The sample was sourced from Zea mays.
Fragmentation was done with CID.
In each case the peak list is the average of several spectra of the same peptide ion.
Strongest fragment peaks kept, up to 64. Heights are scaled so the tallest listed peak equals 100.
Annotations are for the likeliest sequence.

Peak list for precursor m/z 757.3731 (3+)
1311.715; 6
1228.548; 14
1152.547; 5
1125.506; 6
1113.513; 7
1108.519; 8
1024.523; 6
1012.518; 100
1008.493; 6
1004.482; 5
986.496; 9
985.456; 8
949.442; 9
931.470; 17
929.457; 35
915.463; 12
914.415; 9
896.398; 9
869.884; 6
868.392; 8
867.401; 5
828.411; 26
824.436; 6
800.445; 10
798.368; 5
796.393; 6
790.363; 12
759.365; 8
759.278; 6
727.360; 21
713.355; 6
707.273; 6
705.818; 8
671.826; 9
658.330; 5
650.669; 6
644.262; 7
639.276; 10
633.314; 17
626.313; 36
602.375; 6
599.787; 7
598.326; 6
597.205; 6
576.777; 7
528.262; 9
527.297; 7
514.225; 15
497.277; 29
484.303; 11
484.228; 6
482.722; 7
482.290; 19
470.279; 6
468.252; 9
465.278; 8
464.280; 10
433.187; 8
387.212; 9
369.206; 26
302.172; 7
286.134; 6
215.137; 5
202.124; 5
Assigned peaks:
mz,ion
497.277,y4
626.313,y5 +E
727.360,y6 +T
828.411,y7 +T
929.457,y8 +T
470.279,b4
527.297,b5 +G
713.355,b7 +GE
914.415,b10 +GGS
985.456,b11 +A
1113.513,b12 +Q
1228.548,b13 +D
1024.523,y9-18
896.398,b10-18
433.187,int TTTE
Matches: {"IGLWGGEGGSAQDITTTEPPQR": "high, 99%"}
Modified residues: none | Theoretical neutral mass: 2269.0975 Da | Matched intensity: 31% | Bonds covered: 12 of 21 | Residues whose order the peaks leave open: I1-W4, G6-E7, G8-S10, P19-R22